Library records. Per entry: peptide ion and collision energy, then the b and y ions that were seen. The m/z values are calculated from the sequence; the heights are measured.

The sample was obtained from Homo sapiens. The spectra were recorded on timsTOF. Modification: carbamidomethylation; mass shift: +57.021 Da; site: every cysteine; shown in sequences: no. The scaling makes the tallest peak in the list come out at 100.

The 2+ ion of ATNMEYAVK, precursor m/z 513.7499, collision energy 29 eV
246.181,39 y2 / 287.135,16 b3 / 317.218,33 y3 / 418.175,28 b4 / 480.282,100 y4 / 609.324,67 y5 / 710.281,17 b6 / 740.365,72 y6
854.408,19 y7 / 880.387,27 b8 / 955.455,25 y8

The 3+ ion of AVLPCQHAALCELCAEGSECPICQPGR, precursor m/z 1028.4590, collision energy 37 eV
329.193,28 y3 / 381.250,51 b4 / 457.252,31 y4 / 695.298,60 y12^2 / 810.832,100 y14^2 / 827.419,53 y7 / 847.894,56 b15^2 / 987.450,60 y8
1116.492,83 y9 / 1128.979,47 b20^2 / 1203.525,36 y10 / 1221.587,41 b11 / 1234.047,24 b22^2 / 1260.546,44 y11 / 1378.092,58 b24^2 / 1620.656,35 y14

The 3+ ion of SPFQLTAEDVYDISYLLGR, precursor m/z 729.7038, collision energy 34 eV
345.224,46 y3 / 458.309,59 y4 / 573.303,87 b5 / 621.372,97 y5 / 674.351,36 b6 / 708.404,28 y6 / 874.430,43 b8 / 936.515,62 y8
989.457,100 b9 / 1088.526,83 b10 / 1099.578,88 y9

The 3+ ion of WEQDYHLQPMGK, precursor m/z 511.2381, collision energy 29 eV
316.129,49 b2 / 335.175,37 y3 / 405.718,87 y7^2 / 432.228,78 y4 / 444.188,35 b3 / 486.714,87 b7^2 / 487.250,100 y8^2 / 544.763,45 y9^2
550.743,60 b8^2 / 559.215,17 b4 / 560.286,66 y5 / 608.793,37 y10^2 / 664.790,60 b10^2 / 673.314,60 y11^2 / 673.370,78 y6 / 810.429,50 y7
859.337,36 b6 / 973.492,22 y8 / 1088.519,34 y9 / 1100.480,20 b8

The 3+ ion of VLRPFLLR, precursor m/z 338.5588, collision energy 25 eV
288.203,26 y2 / 323.208,23 y5^2 / 369.261,15 b3 / 401.258,37 y6^2 / 401.287,32 y3 / 457.800,100 y7^2 / 548.355,16 y4 / 645.408,21 y5

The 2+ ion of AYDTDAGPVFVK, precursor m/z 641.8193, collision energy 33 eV
235.108,61 b2 / 350.135,41 b3 / 451.182,37 b4 / 566.209,42 b5 / 589.371,22 y5 / 637.246,38 b6 / 646.392,100 y6 / 717.429,31 y7
832.456,30 y8 / 890.389,26 b9 / 933.504,36 y9 / 1037.457,28 b10 / 1048.531,28 y10